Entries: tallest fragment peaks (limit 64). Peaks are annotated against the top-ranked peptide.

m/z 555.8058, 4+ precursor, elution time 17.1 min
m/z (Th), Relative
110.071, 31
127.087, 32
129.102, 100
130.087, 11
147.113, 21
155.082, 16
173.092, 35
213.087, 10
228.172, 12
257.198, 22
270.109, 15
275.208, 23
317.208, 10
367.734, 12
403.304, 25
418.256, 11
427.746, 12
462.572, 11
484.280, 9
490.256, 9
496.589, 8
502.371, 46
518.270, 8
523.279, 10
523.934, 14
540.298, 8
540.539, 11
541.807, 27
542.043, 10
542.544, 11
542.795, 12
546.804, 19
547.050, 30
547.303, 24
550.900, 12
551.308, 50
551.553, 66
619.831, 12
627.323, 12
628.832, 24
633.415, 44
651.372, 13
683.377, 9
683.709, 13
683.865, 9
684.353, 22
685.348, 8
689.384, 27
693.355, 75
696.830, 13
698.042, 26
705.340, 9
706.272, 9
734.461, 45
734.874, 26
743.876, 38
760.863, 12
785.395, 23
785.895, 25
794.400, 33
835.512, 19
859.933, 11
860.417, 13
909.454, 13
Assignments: 127.09 [a2] | 129.10 [y1-H2O] | 130.09 [y1-NH3] | 147.11 [y1] | 155.08 [b2] | 213.09 [int. PD] | 228.17 [int. VK] | 257.20 [y2-H2O] | 270.11 [b3] | 275.21 [y2] | 317.21 [y5²⁺] | 367.73 [y6²⁺] | 403.30 [y3] | 418.26 [y7²⁺] | 427.75 [b8²⁺] | 462.57 [b13³⁺] | 484.28 [b9²⁺] | 502.37 [y4] | 541.81 [b10²⁺] | 551.31 [precursor-H2O⁴⁺] | 551.55 [precursor-NH3⁴⁺] | 619.83 [b12-H2O²⁺] | 627.32 [y11²⁺] | 628.83 [b12²⁺] | 633.42 [y5] | 683.87 [y12²⁺] | 684.35 [b13-H2O²⁺] | 689.38 [y18³⁺] | 693.36 [b13²⁺] | 734.46 [y6] | 734.87 [b14-H2O²⁺] | 743.88 [b14²⁺] | 785.40 [b15-H2O²⁺] | 785.90 [b15-NH3²⁺] | 794.40 [b15²⁺] | 835.51 [y7] | 859.93 [b16²⁺] | 909.45 [b17²⁺]
Interpretation: GPDTKRAKLDSSETTMVKKK
Confidence: high
Formula: C93H166N28O32S; Calculated mass: 2219.1944 Da; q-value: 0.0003; Protein: SUMO-activating enzyme subunit 1 (SAE1, Q9UBE0); Residues: 191-210; Observed mass: 2219.194 Da; Order not fixed by the main ion series: G1-P2, T4-K8

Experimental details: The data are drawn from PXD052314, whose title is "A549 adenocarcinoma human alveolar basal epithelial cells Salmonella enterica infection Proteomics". Species in the dataset: Escherichia coli and Homo sapiens. Sample conditions: strain: A549; material: cells. No enzymatic digestion preceded the measurement of these peptides. Data were collected with HCD fragmentation on Orbitrap Exploris 480.